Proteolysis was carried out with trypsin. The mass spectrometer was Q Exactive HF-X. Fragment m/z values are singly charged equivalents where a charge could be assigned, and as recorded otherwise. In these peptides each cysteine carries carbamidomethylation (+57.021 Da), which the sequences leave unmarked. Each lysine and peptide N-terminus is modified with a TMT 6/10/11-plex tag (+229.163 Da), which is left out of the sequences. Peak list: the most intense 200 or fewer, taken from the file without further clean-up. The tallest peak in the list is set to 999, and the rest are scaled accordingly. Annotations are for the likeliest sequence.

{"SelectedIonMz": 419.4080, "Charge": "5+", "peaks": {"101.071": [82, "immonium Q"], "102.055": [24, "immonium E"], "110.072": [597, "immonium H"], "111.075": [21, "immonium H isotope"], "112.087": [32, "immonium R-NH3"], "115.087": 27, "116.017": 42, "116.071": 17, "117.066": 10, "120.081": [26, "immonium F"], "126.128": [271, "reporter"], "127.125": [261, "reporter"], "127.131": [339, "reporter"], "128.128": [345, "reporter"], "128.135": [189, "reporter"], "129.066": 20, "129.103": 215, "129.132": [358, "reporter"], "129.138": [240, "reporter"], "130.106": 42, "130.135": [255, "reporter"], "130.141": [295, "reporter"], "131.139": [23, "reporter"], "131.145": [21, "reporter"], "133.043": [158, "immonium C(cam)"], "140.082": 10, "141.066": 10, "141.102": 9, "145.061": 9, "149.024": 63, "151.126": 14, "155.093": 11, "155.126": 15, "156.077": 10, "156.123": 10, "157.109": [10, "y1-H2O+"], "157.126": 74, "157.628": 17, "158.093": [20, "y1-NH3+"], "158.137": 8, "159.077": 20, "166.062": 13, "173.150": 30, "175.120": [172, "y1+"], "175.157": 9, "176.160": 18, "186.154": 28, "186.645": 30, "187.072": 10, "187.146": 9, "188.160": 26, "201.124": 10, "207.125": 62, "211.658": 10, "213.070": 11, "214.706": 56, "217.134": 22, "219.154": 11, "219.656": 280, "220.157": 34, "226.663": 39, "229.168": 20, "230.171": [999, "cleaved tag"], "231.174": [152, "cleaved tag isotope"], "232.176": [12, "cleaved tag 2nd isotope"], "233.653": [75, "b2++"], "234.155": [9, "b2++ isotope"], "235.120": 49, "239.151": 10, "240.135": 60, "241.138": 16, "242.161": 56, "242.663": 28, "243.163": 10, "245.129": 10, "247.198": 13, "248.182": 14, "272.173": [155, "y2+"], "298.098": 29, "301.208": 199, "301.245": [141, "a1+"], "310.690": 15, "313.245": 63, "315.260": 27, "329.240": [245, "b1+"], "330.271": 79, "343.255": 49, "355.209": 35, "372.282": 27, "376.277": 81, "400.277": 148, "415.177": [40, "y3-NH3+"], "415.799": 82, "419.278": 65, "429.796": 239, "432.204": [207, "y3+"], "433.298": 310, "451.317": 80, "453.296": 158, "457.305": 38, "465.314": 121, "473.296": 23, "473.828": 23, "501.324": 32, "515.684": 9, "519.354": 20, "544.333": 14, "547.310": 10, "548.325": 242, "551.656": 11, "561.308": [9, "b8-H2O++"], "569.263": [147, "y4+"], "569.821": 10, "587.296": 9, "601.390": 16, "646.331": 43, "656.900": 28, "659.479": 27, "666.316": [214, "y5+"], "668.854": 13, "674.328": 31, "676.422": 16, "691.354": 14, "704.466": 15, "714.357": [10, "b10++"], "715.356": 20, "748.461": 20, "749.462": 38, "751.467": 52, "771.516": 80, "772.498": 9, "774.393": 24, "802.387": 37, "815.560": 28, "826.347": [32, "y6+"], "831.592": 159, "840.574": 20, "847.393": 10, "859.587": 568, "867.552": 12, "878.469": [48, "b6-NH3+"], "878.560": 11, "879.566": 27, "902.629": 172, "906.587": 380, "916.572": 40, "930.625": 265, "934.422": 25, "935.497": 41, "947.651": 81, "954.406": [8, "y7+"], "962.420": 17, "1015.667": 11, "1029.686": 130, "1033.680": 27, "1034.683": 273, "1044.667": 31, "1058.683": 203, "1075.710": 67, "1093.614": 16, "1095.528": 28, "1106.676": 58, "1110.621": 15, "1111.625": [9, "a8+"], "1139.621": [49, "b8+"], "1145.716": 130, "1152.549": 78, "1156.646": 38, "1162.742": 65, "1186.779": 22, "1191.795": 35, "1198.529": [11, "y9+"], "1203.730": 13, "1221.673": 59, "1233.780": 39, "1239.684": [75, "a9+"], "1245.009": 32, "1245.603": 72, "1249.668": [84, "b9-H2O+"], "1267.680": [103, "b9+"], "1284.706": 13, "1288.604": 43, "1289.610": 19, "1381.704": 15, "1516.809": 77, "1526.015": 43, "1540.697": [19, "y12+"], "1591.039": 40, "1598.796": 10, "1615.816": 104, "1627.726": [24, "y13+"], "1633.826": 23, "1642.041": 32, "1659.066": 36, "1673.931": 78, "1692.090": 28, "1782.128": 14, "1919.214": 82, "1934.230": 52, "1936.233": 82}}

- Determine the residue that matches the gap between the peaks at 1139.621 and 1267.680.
  Measured gap 128.059 versus residue mass 128.059: a match to glutamine (Q).

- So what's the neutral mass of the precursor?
  Neutral mass = 5 × (m/z − 1.00728) = 2092.004 Da.

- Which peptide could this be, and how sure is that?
  VHSGERPFQCPHCPR
How sure: 99%

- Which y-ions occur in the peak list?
  y1, y2, y3, y4, y5, y6, y7, y9, y12 and y13.

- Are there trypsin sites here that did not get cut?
  There are none.

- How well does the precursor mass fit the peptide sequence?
  Since the calculated m/z is 419.4082, the error works out to -0.5 ppm.